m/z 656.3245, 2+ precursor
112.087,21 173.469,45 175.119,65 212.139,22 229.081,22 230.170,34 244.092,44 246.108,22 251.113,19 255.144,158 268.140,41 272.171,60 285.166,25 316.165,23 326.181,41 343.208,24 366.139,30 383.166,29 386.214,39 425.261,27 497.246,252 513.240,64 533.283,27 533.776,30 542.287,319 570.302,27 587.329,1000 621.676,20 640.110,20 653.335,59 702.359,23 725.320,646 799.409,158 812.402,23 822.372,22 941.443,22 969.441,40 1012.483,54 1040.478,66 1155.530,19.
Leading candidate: [Acetyl]-ADQRPDPFAPR
Certainty: 0.99
Monoisotopic mass: 1310.6367 Da
Matched intensity: 88%
Bond coverage: 8 of 10
Protein match: MAP kinase kinase-like protein (CTHT_0051090, G0SDA6)
Protein positions: 2-12
Species: Chaetomium thermophilum
Stretches of unproven order: A1-D2, Q3-R4
Fragment assignments:
| m/z | ion |
|---|---|
| 587.329 | y5+ |
| 725.320 | b6+ |
| 542.287 | y9++ |
| 497.246 | int. DQRP |
| 799.409 | y7+ |
| 255.144 | y2-NH3+ |
| 1040.478 | b9+ |
| 175.119 | y1+ |
| 513.240 | b4+ |
| 272.171 | y2+ |
| 1012.483 | a9+ |
| 244.092 | int. DQ |
| 326.181 | y3-NH3+ |
| 969.441 | b8+ |
| 533.776 | y9-NH3++ |
| 533.283 | y9-H2O++ |
| 570.302 | y5-NH3+ |
| 285.166 | int. QR |
| 343.208 | y3+ |
| 702.359 | y6+ |
| 316.165 | int. PFA |
| 822.372 | b7+ |
| 941.443 | a8+ |
| 229.081 | b2+ |
| 112.087 | immonium R-NH3 |

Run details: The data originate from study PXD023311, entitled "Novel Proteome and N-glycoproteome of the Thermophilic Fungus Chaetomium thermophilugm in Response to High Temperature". The analysed material came from Thermochaetoides thermophila. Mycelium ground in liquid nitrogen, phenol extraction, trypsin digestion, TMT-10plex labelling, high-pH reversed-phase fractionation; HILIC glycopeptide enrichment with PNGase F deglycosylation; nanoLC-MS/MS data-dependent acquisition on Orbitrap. Recorded for this sample: strain: CGMCC 3.17990; material: mycelium; medium: CCM medium; time: 3 days growth; temperature: 30, 50 and 55 °C mixed in one TMT set; fraction: 4. Protein digestion was performed with trypsin. Acquired on Q Exactive Plus with HCD.